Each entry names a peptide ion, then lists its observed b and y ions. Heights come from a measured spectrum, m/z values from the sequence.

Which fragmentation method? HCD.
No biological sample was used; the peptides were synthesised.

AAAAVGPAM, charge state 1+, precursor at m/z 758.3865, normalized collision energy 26
'214.119': 76 b3 / '221.095': 28 y2 / '285.156': 407 b4 / '318.148': 561 y3 / '375.170': 999 y4 / '384.224': 366 b5 / '441.246': 331 b6 / '474.238': 504 y5 / '538.298': 31 b7 / '545.275': 131 y6 /
'609.336': 181 b8 / '616.312': 79 y7

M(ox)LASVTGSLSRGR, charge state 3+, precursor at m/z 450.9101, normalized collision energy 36
'175.119': 218 y1 / '232.140': 70 y2 / '261.127': 177 b2 / '294.682': 56 y5++ / '332.164': 95 b3 / '338.198': 33 y6++ / '366.709': 157 y7++ / '417.233': 548 y8++ / '466.767': 239 y9++ / '475.274': 33 y4 /
'510.283': 718 y10++ / '545.802': 999 y11++ / '588.358': 28 y5 / '602.344': 203 y12++ / '675.390': 44 y6 / '732.411': 142 y7 / '833.459': 173 y8 / '932.527': 23 y9

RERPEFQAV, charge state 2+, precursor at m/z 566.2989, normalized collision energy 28
'118.086': 216 y1 / '189.123': 390 y2 / '286.151': 452 b2 / '334.677': 999 b5++ / '408.212': 272 b6++ / '442.252': 534 b3 / '472.241': 990 b7++ / '507.759': 859 b8++ / '668.347': 172 b5 / '690.346': 443 y6 /
'846.447': 458 y7 / '975.489': 292 y8

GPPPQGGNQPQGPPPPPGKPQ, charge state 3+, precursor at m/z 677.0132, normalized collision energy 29
'147.076': 81 y1 / '155.081': 278 b2 / '244.129': 264 y2 / '252.134': 154 b3 / '263.653': 21 y5++ / '312.179': 119 y6++ / '349.187': 63 b4 / '360.706': 415 y7++ / '372.224': 9 y3 / '409.232': 598 y8++ /
'457.758': 903 y9++ / '477.246': 105 b5 / '486.269': 66 y10++ / '526.298': 161 y5 / '534.267': 51 b6 / '591.289': 27 b7 / '598.825': 232 y12++ / '623.351': 637 y6 / '705.331': 57 b8 / '720.404': 999 y7 /
'817.457': 943 y8 / '833.390': 469 b9 / '889.453': 27 y18++ / '914.509': 182 y9 / '930.443': 27 b10 / '937.979': 64 y19++ / '971.531': 213 y10 / '1058.501': 171 b11 / '1115.523': 512 b12 / '1196.642': 23 y12 /
'1212.576': 30 b13 / '1309.628': 16 b14

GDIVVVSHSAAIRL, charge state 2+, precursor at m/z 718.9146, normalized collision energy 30
'286.140': 748 b3 / '288.203': 53 y2 / '384.230': 89 y7++ / '385.208': 813 b4 / '427.746': 138 y8++ / '477.280': 181 y9++ / '484.277': 445 b5 / '526.814': 303 y10++ / '543.361': 105 y5 / '576.348': 267 y11++ /
'583.345': 65 b6 / '630.393': 246 y6 / '632.890': 131 y12++ / '767.452': 396 y7 / '854.484': 976 y8 / '953.553': 999 y9 / '1052.621': 703 y10 / '1151.690': 91 y11

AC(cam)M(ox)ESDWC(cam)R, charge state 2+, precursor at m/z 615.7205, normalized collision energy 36
'175.119': 328 y1 / '232.075': 504 b2 / '335.150': 284 y2 / '379.110': 67 b3 / '500.187': 29 y7++ / '521.229': 978 y3 / '580.202': 55 y8++ / '636.256': 387 y4 / '723.288': 909 y5 / '852.331': 999 y6 /
'999.366': 305 y7

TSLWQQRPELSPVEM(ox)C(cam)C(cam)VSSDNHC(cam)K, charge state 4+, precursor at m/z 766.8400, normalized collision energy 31
'147.113': 243 y1 / '189.087': 626 b2 / '302.171': 168 b3 / '307.143': 362 y2 / '424.172': 170 y7++ / '444.202': 142 y3 / '488.250': 185 b4 / '553.721': 89 y9++ / '558.245': 195 y4 / '620.328': 138 b10++ /
'633.737': 138 y10++ / '673.272': 137 y5 / '707.254': 135 y11++ / '712.370': 143 b12++ / '760.304': 249 y6 / '771.776': 116 y12++ / '817.017': 163 y20+++ / '826.426': 87 b14++ / '847.336': 999 y7 / '859.703': 241 y21+++ /
'869.836': 407 y14++ / '921.730': 436 y22+++ / '946.405': 384 y8 / '959.424': 117 y23+++ / '1106.435': 252 y9 / '1266.466': 197 y10 / '1326.680': 122 b11 / '1413.501': 90 y11

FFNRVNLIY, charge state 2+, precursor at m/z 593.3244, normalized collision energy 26
'182.081': 202 y1 / '295.165': 109 y2 / '389.703': 102 b6++ / '446.245': 264 b7++ / '502.787': 33 b8++ / '565.288': 29 b4 / '664.357': 37 b5 / '777.462': 9 y6 / '778.399': 179 b6 / '891.484': 999 b7 /
'1004.568': 310 b8 / '1038.573': 11 y8

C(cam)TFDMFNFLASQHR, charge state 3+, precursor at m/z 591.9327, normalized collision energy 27
'175.119': 56 y1 / '262.086': 248 b2 / '264.138': 11 y4++ / '299.656': 90 y5++ / '312.178': 86 y2 / '356.198': 51 y6++ / '409.154': 32 b3 / '429.733': 65 y7++ / '440.236': 73 y3 / '486.754': 91 y8++ /
'524.181': 70 b4 / '527.268': 397 y4 / '560.288': 176 y9++ / '598.306': 999 y5 / '625.809': 195 y10++ / '655.221': 145 b5 / '683.322': 299 y11++ / '711.390': 440 y6 / '756.856': 645 y12++ / '802.290': 91 b6 /
'807.380': 151 y13++ / '858.458': 171 y7 / '916.333': 189 b7 / '972.501': 116 y8 / '1063.401': 92 b8 / '1119.569': 41 y9